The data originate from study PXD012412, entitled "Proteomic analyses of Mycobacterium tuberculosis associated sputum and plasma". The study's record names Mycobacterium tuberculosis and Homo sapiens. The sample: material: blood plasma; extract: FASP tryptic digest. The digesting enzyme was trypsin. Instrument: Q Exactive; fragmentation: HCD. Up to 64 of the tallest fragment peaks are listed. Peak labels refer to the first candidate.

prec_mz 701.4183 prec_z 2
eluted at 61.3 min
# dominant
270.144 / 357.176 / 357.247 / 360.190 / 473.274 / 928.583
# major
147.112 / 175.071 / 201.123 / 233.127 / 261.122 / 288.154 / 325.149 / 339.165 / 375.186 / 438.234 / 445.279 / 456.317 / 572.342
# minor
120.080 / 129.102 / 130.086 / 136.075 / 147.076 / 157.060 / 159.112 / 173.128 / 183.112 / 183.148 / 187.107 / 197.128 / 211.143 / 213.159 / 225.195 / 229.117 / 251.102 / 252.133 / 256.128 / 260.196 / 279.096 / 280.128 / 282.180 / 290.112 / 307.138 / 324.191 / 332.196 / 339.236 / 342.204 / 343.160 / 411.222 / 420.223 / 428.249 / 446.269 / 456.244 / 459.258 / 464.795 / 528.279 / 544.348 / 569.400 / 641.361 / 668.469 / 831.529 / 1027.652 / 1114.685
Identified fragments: y1 at 147.112, y2 at 260.196, y3 at 357.247, y4 at 456.317, y5 at 569.400, y6 at 668.469, y7 at 831.529, y8 at 928.583, y8^2+ at 464.795, y9 at 1027.652, y10 at 1114.685, b2 at 175.071, b3 at 288.154, b4 at 375.186, y1-H2O at 129.102, y1-NH3 at 130.086, y3-H2O at 339.236, b2-H2O at 157.060, b3-H2O at 270.144, b4-H2O at 357.176, b5-H2O at 456.244, a2 at 147.076, SV-CO internal at 159.112, SL-CO internal at 173.128, SL-H2O internal at 183.112, PL-CO internal at 183.148, SV internal at 187.107, VP internal at 197.128, SL internal at 201.123, PL internal at 211.143, VI internal at 213.159, PY-CO internal at 233.127, PY internal at 261.122, VPY internal at 360.190, VPYV internal at 459.258, PYVI internal at 473.274, PYVIV internal at 572.342, immonium Y at 136.075
Proposed peptide: SSLSVPYVIVPLK
Estimated probability: 0.99
Other contenders: none
Formula: C67H112N14O18
Bonds covered: 11 of 12
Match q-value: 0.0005
Observed mass: 1400.822 Da